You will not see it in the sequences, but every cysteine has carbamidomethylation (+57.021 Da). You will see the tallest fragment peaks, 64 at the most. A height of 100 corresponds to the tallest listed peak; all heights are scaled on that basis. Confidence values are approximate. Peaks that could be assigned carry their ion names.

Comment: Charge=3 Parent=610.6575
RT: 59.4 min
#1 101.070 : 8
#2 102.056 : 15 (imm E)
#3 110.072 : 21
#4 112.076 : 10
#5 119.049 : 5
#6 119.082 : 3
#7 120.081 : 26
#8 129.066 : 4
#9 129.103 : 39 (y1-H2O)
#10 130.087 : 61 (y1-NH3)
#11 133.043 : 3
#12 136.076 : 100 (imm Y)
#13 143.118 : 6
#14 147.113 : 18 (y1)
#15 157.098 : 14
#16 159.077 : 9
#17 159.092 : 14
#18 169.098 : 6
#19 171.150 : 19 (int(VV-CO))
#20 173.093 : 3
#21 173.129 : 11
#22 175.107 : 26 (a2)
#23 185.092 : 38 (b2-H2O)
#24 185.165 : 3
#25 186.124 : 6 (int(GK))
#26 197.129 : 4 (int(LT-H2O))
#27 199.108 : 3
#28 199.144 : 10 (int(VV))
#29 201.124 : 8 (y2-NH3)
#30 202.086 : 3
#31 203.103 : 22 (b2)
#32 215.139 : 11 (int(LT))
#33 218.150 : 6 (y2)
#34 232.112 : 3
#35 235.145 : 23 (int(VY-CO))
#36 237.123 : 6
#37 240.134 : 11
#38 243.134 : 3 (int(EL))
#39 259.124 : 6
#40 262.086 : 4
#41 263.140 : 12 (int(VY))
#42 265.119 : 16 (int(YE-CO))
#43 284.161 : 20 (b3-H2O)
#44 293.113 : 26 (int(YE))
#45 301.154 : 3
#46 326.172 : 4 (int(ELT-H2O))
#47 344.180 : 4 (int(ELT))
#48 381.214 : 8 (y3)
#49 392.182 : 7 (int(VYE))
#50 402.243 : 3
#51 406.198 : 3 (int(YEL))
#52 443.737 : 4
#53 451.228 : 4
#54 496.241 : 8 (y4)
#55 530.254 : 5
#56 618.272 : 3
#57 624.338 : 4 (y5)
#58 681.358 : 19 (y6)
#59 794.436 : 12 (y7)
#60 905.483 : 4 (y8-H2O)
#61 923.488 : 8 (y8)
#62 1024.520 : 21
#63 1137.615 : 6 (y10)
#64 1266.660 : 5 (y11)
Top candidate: TTVVYELTELGKDYAK (firm, 99%)
Chemical formula: C83H132N18O28 | Precursor error: +2.6 ppm | Explained intensity: 72% | Cleavages seen: 11 of 15 | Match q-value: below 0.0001 | Protein match: phenylalanine--tRNA ligase (HMPREF9195_00394, A0AA87TFL4) | Order not shown by the fragments: V3-Y5, L7-T8

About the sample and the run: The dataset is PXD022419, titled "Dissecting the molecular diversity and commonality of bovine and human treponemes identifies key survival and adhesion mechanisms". Cleavage enzyme: trypsin. The mass spectrometer was Q Exactive.